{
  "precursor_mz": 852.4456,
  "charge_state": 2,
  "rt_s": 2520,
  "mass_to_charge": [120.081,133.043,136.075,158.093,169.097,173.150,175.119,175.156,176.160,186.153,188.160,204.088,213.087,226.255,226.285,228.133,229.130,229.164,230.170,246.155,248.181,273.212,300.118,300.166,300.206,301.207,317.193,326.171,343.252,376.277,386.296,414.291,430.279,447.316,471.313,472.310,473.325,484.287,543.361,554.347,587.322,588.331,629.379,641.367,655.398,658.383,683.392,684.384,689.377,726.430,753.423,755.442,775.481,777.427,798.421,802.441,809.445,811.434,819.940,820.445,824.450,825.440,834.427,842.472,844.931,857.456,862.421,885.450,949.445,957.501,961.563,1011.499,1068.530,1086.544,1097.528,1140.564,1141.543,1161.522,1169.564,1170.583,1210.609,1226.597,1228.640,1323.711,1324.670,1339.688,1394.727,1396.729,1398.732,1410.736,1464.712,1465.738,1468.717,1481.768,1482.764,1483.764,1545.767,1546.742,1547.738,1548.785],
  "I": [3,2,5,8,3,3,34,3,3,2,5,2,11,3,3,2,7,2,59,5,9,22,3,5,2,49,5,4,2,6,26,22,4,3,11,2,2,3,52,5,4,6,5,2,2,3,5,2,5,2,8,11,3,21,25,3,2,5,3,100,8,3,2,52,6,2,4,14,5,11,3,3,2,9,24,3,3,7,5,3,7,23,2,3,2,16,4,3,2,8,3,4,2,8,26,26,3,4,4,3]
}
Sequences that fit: {"[TMT6plex]-AIGM[Oxidation]EDSPDLLAAR": 0.99}
PTMs: a TMT 6/10/11-plex tag on the N-terminus and oxidation on M4 | Calculated mass: 1702.8763 Da | Mass error: +0.2 ppm | Bonds covered: 13 of 13 | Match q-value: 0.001 | From protein: Asparagine synthetase [glutamine-hydrolyzing] (ASNS, P08243) | Residues: 287-300 | Protein's organism: Homo sapiens | Residues the ladder does not order: none
Identified fragments:
y1 175.119
y2 246.155
y3 317.193
y4 430.279
y5 543.361
y6 658.383
y7 755.442
y8 842.472
y9 957.501
y10 1086.544
b1 301.207
b2 414.291
b3 471.313
b6 862.421
b7 949.445
b9 1161.522
y1-NH3 158.093
y2-NH3 229.130
y3-NH3 300.166
y6-NH3 641.367
y8-NH3 825.440
y10-H2O 1068.530
y12-CH4SO 1226.597
y13-CH4SO 1339.688
b4-CH4SO 554.347
b5-CH4SO 683.392
b6-CH4SO 798.421
b7-CH4SO 885.450
b9-CH4SO 1097.528
b10-CH4SO 1210.609
b12-CH4SO 1394.727
a1 273.212
a2 386.296
a6 834.427
parent-CH4SO++ 820.445
int DSP 300.118
int PDL 326.171
cleaved tag 230.170

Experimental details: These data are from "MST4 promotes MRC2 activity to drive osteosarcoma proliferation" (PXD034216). The sample was prepared from Homo sapiens. Experimental condition: strain: SaOS-2; material: osteosarcoma cells; tmt mix: MST4 overexpression and empty vector control, three replicates each. The proteins were cleaved with trypsin. MS instrument: Orbitrap Fusion | fragmentation: HCD.